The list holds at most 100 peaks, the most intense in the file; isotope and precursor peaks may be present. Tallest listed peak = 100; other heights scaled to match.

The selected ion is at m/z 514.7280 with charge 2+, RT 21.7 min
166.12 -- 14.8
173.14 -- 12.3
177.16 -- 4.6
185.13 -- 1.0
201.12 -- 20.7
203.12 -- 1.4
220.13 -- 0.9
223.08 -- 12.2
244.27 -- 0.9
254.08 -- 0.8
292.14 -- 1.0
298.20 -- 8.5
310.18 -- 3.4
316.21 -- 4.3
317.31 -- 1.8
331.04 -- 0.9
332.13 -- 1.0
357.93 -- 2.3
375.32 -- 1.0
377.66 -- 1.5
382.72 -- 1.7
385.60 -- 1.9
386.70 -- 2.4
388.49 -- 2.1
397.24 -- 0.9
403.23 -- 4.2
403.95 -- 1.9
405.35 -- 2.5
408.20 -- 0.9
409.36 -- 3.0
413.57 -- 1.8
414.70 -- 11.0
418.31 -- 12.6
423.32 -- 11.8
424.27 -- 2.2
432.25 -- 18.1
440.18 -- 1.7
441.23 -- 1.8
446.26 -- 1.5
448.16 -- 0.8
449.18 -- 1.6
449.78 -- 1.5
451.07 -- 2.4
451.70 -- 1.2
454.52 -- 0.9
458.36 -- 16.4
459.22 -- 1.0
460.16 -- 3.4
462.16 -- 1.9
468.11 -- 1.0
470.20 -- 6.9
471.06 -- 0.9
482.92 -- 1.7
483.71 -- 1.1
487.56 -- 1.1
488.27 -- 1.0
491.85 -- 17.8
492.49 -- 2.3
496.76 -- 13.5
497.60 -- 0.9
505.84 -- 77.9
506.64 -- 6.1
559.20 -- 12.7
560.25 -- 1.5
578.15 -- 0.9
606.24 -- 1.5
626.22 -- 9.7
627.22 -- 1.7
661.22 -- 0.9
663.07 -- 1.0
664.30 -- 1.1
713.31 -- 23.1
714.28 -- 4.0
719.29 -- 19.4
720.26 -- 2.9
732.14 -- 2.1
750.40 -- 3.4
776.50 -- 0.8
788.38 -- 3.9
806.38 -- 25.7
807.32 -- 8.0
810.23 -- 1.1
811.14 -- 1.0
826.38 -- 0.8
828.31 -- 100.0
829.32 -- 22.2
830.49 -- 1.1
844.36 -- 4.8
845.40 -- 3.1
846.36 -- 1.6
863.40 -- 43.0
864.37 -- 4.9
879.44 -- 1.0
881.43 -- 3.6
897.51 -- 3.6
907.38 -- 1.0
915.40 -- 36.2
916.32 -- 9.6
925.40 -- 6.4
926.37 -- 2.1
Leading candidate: LSDSRC(cam)SGF [99%]
Explained intensity: 76% | Bond coverage: 8 of 8 | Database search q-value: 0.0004 | Source protein: Uromodulin (UMOD, P07911) | Position in protein: 361-369 | Organism: Homo sapiens | Neutral mass: 1027.441 Da
What each peak is:
m/z 166.12: y1
m/z 223.08: y2
m/z 310.18: y3
m/z 470.20: y4
m/z 626.22: y5
m/z 713.31: y6
m/z 828.31: y7
m/z 414.70: y7^2
m/z 915.40: y8
m/z 458.36: y8^2
m/z 201.12: b2
m/z 316.21: b3
m/z 403.23: b4
m/z 559.20: b5
m/z 719.29: b6
m/z 806.38: b7
m/z 863.40: b8
m/z 432.25: b8^2
m/z 298.20: b3-18
m/z 788.38: b7-18
m/z 173.14: a2
m/z 505.84: prec-18^2
m/z 471.06: y4+i
m/z 560.25: b5+i
m/z 627.22: y5+i
m/z 714.28: y6+i
m/z 720.26: b6+i
m/z 807.32: b7+i
m/z 829.32: y7+i
m/z 864.37: b8+i
m/z 916.32: y8+i

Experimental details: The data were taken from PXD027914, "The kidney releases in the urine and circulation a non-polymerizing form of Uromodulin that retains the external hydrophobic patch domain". The specimen is from Homo sapiens. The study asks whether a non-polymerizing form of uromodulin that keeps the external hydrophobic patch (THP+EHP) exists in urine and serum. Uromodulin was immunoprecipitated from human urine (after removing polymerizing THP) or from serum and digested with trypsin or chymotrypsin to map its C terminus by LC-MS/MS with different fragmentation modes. Conditions of this sample: method: Orbitrap Fusion Lumos, chymotrypsin digest, CID. The protease used was chymotrypsin. The experiment used CID for fragmentation. The fragment scans are low resolution (about ±0.5 m/z).